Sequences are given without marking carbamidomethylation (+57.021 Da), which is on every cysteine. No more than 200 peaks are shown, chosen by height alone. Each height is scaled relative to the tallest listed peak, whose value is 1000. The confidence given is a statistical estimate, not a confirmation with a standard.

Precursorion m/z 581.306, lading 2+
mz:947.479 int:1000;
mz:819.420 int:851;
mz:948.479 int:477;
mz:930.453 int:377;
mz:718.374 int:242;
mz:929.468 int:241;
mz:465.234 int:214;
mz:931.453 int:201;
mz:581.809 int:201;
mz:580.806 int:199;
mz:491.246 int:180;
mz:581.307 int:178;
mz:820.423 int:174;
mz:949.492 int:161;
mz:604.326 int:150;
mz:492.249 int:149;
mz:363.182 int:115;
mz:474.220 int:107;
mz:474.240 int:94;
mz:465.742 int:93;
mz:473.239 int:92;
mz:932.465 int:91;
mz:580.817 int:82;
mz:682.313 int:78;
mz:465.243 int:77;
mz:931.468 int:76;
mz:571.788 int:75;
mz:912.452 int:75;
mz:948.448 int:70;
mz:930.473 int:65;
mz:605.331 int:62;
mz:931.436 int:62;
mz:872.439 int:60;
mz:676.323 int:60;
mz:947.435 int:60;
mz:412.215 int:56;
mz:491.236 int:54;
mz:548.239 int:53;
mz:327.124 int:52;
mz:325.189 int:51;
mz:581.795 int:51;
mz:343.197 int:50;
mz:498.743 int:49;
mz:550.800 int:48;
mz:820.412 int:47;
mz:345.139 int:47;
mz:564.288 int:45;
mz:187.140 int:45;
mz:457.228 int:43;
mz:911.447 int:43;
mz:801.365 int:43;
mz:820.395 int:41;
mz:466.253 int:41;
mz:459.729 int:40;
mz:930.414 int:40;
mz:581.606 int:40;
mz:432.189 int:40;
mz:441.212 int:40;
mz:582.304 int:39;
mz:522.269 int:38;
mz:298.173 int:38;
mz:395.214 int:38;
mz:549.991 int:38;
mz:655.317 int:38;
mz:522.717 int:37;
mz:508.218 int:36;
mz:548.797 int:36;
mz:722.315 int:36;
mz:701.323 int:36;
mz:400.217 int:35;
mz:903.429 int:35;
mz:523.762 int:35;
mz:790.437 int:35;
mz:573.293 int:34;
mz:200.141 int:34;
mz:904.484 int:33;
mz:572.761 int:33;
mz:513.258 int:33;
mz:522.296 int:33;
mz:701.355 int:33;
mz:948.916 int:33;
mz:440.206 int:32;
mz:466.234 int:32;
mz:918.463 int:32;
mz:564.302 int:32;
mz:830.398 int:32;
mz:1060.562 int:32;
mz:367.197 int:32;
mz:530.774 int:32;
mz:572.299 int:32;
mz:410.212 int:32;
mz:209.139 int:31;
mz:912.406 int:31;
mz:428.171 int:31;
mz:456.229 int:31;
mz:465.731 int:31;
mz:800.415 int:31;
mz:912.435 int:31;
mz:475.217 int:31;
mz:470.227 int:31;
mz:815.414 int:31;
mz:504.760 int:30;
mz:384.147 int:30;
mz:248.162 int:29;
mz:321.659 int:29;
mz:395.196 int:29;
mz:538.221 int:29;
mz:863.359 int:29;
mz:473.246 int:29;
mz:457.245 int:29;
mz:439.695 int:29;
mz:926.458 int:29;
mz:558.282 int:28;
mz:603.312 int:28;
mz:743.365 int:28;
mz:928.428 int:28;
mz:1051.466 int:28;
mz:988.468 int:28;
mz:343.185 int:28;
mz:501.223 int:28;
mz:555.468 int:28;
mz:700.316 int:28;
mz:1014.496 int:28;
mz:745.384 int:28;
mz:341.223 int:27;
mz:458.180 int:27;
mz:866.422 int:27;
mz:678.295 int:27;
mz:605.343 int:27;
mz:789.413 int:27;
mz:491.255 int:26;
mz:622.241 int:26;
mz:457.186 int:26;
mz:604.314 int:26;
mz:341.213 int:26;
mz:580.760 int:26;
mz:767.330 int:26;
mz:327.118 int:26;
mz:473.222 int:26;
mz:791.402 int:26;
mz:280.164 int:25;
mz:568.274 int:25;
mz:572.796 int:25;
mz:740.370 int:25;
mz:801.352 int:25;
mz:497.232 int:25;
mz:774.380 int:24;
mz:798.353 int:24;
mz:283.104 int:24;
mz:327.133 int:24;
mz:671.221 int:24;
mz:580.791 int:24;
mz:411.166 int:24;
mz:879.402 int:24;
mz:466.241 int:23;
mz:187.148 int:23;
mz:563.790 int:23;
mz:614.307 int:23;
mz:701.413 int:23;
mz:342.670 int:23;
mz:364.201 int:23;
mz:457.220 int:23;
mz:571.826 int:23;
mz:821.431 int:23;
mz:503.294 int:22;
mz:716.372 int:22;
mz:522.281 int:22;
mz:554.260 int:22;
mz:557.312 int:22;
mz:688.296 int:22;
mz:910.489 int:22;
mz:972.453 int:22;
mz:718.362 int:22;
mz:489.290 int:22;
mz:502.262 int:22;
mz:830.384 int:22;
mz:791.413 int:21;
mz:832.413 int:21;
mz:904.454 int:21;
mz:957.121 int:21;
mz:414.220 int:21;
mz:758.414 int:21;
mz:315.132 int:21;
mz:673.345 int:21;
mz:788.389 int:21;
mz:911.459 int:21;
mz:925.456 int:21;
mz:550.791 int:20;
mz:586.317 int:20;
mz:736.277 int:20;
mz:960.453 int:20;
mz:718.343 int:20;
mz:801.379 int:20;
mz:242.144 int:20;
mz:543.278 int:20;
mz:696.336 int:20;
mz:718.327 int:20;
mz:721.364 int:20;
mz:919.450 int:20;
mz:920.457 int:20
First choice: TIQTNIQDTK
Est. probability: 99%
Competing matches: none found
Elemental formula: C48H84N14O19; Intensity explained: 50%; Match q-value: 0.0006; From protein: Transcription regulator TrmB N-terminal domain-containing protein (NEF87_001274, A0ABY6HQY6); Protein positions: 858-867; Taxon: Candidatus Lokiarchaeum; Precursor neutral mass: 1160.597 Da; Stretches of unproven order: T9-K10
Assigned peaks:
- y8+, 947.479
- y7+, 819.420
- y8+ isotope, 948.479
- y8-NH3+, 930.453
- y6+, 718.374
- y8-H2O+, 929.468
- y8-H2O++, 465.234
- y8-NH3+ isotope, 931.453
- precursor++ isotope, 581.809
- y4+, 491.246
- precursor++, 581.307
- y7+ isotope, 820.423
- y5+, 604.326
- y3+, 363.182
- y4-NH3+, 474.220
- y8++, 474.240
- y4-H2O+, 473.239
- y8-NH3+ 2nd isotope, 932.465
- y8-H2O+ 2nd isotope, 931.468
- y8-H2O+ isotope, 930.473
- y5+ isotope, 605.331
- b3-H2O+, 325.189
- b3+, 343.197
- internal QDT, 345.139
- y9-NH3++, 522.269
- precursor-H2O++ 2nd isotope, 573.293
- y6-NH3+, 701.355
- y9+, 1060.562
- precursor-H2O++, 572.299
- y7++, 410.212
- y2+, 248.162
- b5+, 558.282
- precursor-H2O++ isotope, 572.796
- internal QDT-H2O, 327.133
- y7+ 2nd isotope, 821.431
- y5-H2O+, 586.317

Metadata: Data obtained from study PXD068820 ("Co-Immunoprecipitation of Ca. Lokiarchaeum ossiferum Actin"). The sample analysed here came from Candidatus Lokiarchaeum ossiferum. Proteolytic enzyme: trypsin. Analysis was carried out on timsTOF HT.